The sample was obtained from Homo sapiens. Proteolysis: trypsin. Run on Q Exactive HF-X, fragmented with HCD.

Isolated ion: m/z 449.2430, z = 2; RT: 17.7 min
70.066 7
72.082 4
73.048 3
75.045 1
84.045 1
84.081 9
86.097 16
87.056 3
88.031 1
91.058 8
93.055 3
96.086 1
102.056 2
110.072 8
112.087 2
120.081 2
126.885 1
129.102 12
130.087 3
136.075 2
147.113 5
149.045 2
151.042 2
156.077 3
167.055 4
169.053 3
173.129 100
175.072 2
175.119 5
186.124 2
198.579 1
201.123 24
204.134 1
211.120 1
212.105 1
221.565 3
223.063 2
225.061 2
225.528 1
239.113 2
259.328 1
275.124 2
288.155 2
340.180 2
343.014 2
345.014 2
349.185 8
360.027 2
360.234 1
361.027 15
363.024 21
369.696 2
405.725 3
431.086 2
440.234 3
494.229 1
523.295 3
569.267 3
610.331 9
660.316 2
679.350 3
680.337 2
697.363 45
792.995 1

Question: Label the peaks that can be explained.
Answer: 84.081 = imm(K-NH3), 86.097 = imm(L/I), 112.087 = imm(R-NH3), 129.102 = y1-H2O, 130.087 = y1-NH3, 136.075 = imm(Y), 147.113 = y1, 173.129 = a2, 175.072 = int(SS), 186.124 = y2-H2O, 201.123 = b2, 204.134 = y2, 288.155 = b3, 340.180 = y6-H2O++, 349.185 = y6++, 360.234 = y3, 405.725 = y7++, 440.234 = parent-H2O++, 523.295 = y4, 610.331 = y5, 679.350 = y6-H2O, 680.337 = y6-NH3, 697.363 = y6

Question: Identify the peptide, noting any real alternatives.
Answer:
#1 SLSSYRGK - 0.99

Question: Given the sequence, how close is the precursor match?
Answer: The error is -0.1 ppm relative to the theoretical m/z of 449.2431.

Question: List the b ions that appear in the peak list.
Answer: b2 and b3.

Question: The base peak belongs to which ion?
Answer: The identity of the m/z 173.129 peak is a2: the first 2 residues (SL), charge 1+, minus CO.

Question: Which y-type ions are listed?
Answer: y1, y2, y3, y4, y5, y6 and y7.